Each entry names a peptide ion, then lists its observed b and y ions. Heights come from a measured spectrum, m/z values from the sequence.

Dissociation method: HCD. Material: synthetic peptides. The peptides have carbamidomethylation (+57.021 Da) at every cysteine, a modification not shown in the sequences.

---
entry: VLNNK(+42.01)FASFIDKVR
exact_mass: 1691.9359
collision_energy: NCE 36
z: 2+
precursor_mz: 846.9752
mz_array: [1480.791, 1366.748, 1252.705, 1082.599, 935.531, 864.494, 829.457, 797.441, 777.462, 740.899, 683.878, 630.393, 626.856, 611.351, 541.803, 517.309, 468.269, 441.246, 402.282, 327.203, 274.187, 213.160, 175.119]
intensity_array: [13, 14, 23, 100, 85, 53, 2, 1, 18, 3, 3, 11, 2, 8, 2, 16, 2, 8, 54, 9, 10, 19, 25]
annotation: ["y12", "y11", "y10", "y9", "y8", "y7", "b7", "y13 2+", "y6", "y12 2+", "y11 2+", "y5", "y10 2+", "b5", "y9 2+", "y4", "y8 2+", "b4", "y3", "b3", "y2", "b2", "y1"]

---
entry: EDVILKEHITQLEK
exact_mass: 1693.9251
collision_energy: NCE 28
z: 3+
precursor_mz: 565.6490
mz_array: [1125.626, 997.531, 964.510, 868.489, 783.448, 774.917, 731.430, 725.935, 710.396, 676.401, 653.854, 619.859, 618.346, 563.317, 539.301, 517.298, 499.269, 482.759, 457.229, 434.748, 389.239, 366.219, 344.145, 276.155, 245.077, 147.113]
intensity_array: [3, 9, 5, 8, 18, 5, 20, 44, 2, 78, 5, 100, 40, 40, 2, 6, 5, 6, 3, 7, 5, 2, 16, 5, 30, 16]
annotation: ["y9", "y8", "b8", "y7", "y13 2+", "b13 2+", "y6", "y12 2+", "b12 2+", "y11 2+", "b11 2+", "y10 2+", "y5", "y9 2+", "b9 2+", "y4", "y8 2+", "b8 2+", "b4", "y7 2+", "y3", "y6 2+", "b3", "y2", "b2", "y1"]

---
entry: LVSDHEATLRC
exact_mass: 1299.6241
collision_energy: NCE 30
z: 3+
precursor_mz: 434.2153
mz_array: [886.420, 749.361, 620.318, 594.277, 549.281, 544.743, 501.227, 448.234, 443.714, 335.150, 213.160, 179.048]
intensity_array: [3, 35, 42, 52, 18, 100, 12, 6, 61, 4, 11, 4]
annotation: ["y7", "y6", "y5", "y10 2+", "y4", "y9 2+", "y8 2+", "y3", "y7 2+", "y2", "b2", "y1"]

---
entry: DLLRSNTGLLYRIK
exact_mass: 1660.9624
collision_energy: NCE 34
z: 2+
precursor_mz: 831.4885
mz_array: [1246.679, 1164.674, 1083.616, 1077.641, 970.532, 963.599, 862.551, 857.448, 800.426, 773.975, 758.436, 717.433, 701.894, 692.445, 660.891, 579.361, 498.303, 416.298, 342.202, 260.197, 229.118, 147.113]
intensity_array: [4, 21, 11, 7, 14, 7, 11, 7, 7, 100, 7, 7, 43, 4, 4, 7, 14, 7, 4, 11, 29, 18]
annotation: ["b11", "y10", "b10", "y9", "b9", "y8", "y7", "b8", "b7", "y13 2+", "b13 2+", "y12 2+", "b12 2+", "y5", "y11 2+", "y4", "b4", "y3", "b3", "y2", "b2", "y1"]

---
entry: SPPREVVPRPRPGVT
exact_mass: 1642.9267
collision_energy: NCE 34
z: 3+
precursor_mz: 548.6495
mz_array: [862.478, 765.425, 730.428, 713.407, 666.357, 636.370, 626.362, 603.851, 567.289, 539.330, 509.793, 440.262, 431.743, 383.216, 373.208, 333.682, 185.092, 120.066]
intensity_array: [56, 38, 12, 12, 38, 12, 56, 19, 31, 100, 31, 19, 19, 12, 12, 19, 31, 44]
annotation: ["b8", "b7", "y13 2+", "b13 2+", "b6", "b11 2+", "y6", "y11 2+", "b5", "y10 2+", "b9 2+", "y8 2+", "b8 2+", "b7 2+", "y4", "b6 2+", "b2", "y1"]